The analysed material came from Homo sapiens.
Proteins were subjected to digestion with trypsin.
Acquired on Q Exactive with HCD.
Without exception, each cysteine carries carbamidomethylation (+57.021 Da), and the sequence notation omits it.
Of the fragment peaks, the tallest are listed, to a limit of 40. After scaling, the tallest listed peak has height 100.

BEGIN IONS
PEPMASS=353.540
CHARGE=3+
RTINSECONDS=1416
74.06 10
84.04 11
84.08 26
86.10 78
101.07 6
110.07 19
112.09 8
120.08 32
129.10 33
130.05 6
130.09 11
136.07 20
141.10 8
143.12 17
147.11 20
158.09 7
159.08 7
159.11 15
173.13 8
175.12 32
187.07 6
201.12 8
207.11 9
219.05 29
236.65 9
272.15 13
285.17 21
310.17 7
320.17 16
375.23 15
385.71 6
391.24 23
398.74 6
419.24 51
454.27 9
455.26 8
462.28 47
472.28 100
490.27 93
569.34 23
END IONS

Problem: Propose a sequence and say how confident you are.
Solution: RYVAPPSLR
Probability: 99%

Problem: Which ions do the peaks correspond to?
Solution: 175.12 y(1)+; 375.23 y(3)+; 472.28 y(4)+; 236.65 y(4)++; 569.34 y(5)+; 285.17 y(5)++; 320.17 b(2)+; 419.24 b(3)+; 490.27 b(4)+; 158.09 y(1)-NH3+; 454.27 y(4)-H2O+; 455.26 y(4)-NH3+; 391.24 a(3)+; 462.28 a(4)+; 173.13 internal SL-CO; 201.12 internal SL; 86.10 Imm-L/I; 112.09 Imm-R-NH3; 136.07 Imm-Y

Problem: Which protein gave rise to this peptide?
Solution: Multifunctional protein CAD (CAD, P27708), residues 2102 to 2110.

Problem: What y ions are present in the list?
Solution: y1, y3, y4 and y5.

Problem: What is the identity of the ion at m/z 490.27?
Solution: It is b(4)+ at m/z 490.27: the first 4 residues (RYVA), charge 1+.